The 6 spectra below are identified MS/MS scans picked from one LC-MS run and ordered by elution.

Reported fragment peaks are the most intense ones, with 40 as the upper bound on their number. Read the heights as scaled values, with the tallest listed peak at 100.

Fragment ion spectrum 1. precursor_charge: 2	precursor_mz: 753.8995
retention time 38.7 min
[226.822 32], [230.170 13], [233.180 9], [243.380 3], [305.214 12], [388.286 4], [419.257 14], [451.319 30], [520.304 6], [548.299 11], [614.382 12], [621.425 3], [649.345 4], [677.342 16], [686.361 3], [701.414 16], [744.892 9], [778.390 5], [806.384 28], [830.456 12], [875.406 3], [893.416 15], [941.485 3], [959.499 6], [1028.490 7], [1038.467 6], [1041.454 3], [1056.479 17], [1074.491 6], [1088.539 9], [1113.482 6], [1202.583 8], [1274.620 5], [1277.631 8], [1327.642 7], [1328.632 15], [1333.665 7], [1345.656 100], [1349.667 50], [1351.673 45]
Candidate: [TMTpro]-NEEESYK[TMTpro] (near certain, 99%)
PTMs: a TMTpro tag on the N-terminus and a TMTpro tag on K7; Elemental formula: C53[13C]14H105N11[15N]4O23; Theoretical neutral mass: 1505.7859 Da; Mass error: -1.0 ppm; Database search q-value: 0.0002; Organism: Bdellovibrio bacteriovorus; Precursor neutral mass: 1505.784 Da
What each peak is: 305.214 tag ion, 419.257 b1, 451.319 y1, 520.304 a2, 548.299 b2, 614.382 y2, 649.345 a3, 677.342 b3, 701.414 y3, 744.892 precursor-H2O^2, 778.390 a4, 806.384 b4, 830.456 y4, 875.406 b5-H2O, 893.416 b5, 941.485 y5-H2O, 959.499 y5, 1028.490 a6, 1038.467 b6-H2O, 1056.479 b6, 1088.539 y6

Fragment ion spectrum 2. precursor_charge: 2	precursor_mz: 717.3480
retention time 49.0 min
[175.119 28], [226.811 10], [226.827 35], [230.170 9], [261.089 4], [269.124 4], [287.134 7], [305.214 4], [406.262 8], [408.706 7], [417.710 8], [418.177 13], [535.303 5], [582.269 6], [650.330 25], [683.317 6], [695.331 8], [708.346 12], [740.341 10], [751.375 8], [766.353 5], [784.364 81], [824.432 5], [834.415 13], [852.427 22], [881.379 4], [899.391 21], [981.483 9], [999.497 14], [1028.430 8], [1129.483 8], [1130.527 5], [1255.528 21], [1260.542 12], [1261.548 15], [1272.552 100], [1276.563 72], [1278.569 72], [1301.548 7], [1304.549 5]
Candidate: [TMTpro]-TEDTTFMER (near certain, 99%)
PTMs: a TMTpro tag on the N-terminus; Elemental formula: C54[13C]7H97N13[15N]2O22S; Theoretical neutral mass: 1432.6829 Da; Mass error: -1.0 ppm; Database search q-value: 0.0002; Organism: Bdellovibrio bacteriovorus; Precursor neutral mass: 1432.681 Da
What each peak is: 175.119 y1, 261.089 int. ME, 287.134 y2-NH3, 305.214 tag ion, 406.262 b1, 418.177 y3-NH3, 535.303 b2, 582.269 y4, 650.330 b3, 683.317 y5, 708.346 precursor-H2O^2, 751.375 b4, 766.353 y6-H2O, 784.364 y6, 824.432 a5, 834.415 b5-H2O, 852.427 b5, 881.379 y7-H2O, 899.391 y7, 981.483 b6-H2O, 999.497 b6, 1028.430 y8, 1130.527 b7

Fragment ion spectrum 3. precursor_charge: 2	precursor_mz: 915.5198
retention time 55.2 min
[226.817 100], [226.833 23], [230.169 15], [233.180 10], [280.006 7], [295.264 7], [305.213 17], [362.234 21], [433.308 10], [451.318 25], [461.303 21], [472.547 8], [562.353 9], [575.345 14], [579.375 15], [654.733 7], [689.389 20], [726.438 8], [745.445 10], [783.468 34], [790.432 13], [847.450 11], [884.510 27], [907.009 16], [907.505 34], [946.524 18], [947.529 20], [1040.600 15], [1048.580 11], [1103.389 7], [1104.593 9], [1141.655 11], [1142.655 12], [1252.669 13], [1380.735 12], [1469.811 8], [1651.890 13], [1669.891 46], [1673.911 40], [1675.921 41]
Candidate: [TMTpro]-GVNNTGVTGFQK[TMTpro] (near certain, 99%)
PTMs: a TMTpro tag on the N-terminus and a TMTpro tag on K12; Elemental formula: C68[13C]14H134N18[15N]4O24; Theoretical neutral mass: 1829.0292 Da; Mass error: -2.3 ppm; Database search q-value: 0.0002; Organism: Bdellovibrio bacteriovorus; Precursor neutral mass: 1829.025 Da
What each peak is: 305.213 tag ion, 362.234 b1, 433.308 a2, 451.318 y1, 461.303 b2, 562.353 y2-NH3, 575.345 b3, 579.375 y2, 689.389 b4, 726.438 y3, 783.468 y4, 790.432 b5, 847.450 b6, 884.510 y5, 907.009 precursor-NH3^2, 907.505 precursor-NH3^2 M+1, 946.524 b7, 947.529 b7 M+1, 1040.600 y7, 1104.593 b9, 1141.655 y8, 1142.655 y8 M+1

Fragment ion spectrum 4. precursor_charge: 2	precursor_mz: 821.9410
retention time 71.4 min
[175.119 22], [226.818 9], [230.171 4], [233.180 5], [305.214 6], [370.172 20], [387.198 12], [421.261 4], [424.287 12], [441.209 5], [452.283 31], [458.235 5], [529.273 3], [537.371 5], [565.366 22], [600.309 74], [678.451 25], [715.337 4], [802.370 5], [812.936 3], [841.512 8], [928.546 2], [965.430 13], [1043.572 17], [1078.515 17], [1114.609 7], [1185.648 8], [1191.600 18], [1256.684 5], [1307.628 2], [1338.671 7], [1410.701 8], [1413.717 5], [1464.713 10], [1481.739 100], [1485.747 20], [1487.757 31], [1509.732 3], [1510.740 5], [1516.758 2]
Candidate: [TMTpro]-FIIYSDAAAPDR (near certain, 99%)
PTMs: a TMTpro tag on the N-terminus; Elemental formula: C69[13C]7H116N16[15N]2O22; Theoretical neutral mass: 1641.8687 Da; Mass error: -0.8 ppm; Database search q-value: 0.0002; Organism: Bdellovibrio bacteriovorus; Precursor neutral mass: 1641.867 Da
What each peak is: 175.119 y1, 305.214 tag ion, 370.172 y3-NH3, 387.198 y3, 424.287 a1, 441.209 y4-NH3, 452.283 b1, 458.235 y4, 529.273 y5, 537.371 a2, 565.366 b2, 600.309 y6, 678.451 b3, 715.337 y7, 802.370 y8, 812.936 precursor-H2O^2, 841.512 b4, 928.546 b5, 965.430 y9, 1043.572 b6, 1078.515 y10, 1114.609 b7, 1185.648 b8, 1191.600 y11, 1256.684 b9

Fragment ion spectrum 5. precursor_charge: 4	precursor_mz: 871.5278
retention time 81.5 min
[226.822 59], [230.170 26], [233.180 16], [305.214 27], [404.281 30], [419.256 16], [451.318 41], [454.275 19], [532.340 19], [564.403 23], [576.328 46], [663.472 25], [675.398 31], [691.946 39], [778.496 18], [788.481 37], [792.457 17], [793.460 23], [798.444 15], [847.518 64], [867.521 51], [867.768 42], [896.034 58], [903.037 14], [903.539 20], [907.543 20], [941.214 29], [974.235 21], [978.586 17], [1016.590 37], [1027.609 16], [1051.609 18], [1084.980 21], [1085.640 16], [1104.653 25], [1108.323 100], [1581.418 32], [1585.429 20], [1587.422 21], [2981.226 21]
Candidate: [TMTpro]-VGDVILDVNK[TMTpro]QPVDTAK[TMTpro]DVLK[TMTpro] (near certain, 99%)
PTMs: a TMTpro tag on the N-terminus, a TMTpro tag on K10, a TMTpro tag on K17 and a TMTpro tag on K21; Elemental formula: C132[13C]28H272N30[15N]8O45; Theoretical neutral mass: 3482.0866 Da; Mass error: -1.3 ppm; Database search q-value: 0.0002; Organism: Bdellovibrio bacteriovorus; Precursor neutral mass: 3482.082 Da
What each peak is: 305.214 tag ion, 404.281 b1, 451.318 y1, 564.403 y2, 576.328 b3, 663.472 y3, 675.398 b4, 691.946 y7^2, 778.496 y4, 788.481 b5, 847.518 y10^2, 903.037 y11-NH3^2, 903.539 y11-NH3^2 M+1, 1016.590 b7

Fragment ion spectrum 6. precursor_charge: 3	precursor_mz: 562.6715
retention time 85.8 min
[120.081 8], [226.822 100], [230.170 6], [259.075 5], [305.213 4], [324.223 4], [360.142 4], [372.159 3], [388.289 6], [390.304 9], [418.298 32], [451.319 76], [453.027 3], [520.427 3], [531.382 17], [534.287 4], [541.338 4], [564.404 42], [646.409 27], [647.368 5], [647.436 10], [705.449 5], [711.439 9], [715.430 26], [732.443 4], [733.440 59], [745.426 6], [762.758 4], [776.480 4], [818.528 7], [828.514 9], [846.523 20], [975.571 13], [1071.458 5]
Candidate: [TMTpro]-IIDSLEM[Oxidation]LK[TMTpro] (near certain, 99%)
PTMs: a TMTpro tag on the N-terminus, oxidation on M7 and a TMTpro tag on K9; Elemental formula: C63[13C]14H134N12[15N]4O22S; Theoretical neutral mass: 1684.9930 Da; Mass error: -0.2 ppm; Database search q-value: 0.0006; Organism: Bdellovibrio bacteriovorus; Precursor neutral mass: 1684.993 Da
What each peak is: 305.213 tag ion, 390.304 a1, 418.298 b1, 451.319 y1, 531.382 b2, 541.338 precursor-CH4SO^3, 564.404 y2, 646.409 b3, 647.436 y3-CH4SO, 705.449 a4, 711.439 y3, 715.430 b4-H2O, 733.440 b4, 776.480 y4-CH4SO, 818.528 a5, 828.514 b5-H2O, 846.523 b5, 975.571 b6

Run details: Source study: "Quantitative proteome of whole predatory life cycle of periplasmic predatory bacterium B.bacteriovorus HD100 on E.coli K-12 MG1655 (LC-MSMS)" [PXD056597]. The sample was obtained from Bdellovibrio bacteriovorus HD100. Recorded for this sample: strain: HD100 and K-12 MG1655; material: cell pellet; genotype: wild type; medium: Ca/HEPES buffer. The peptides come from proteins digested with trypsin. Which instrument? Orbitrap Fusion Lumos.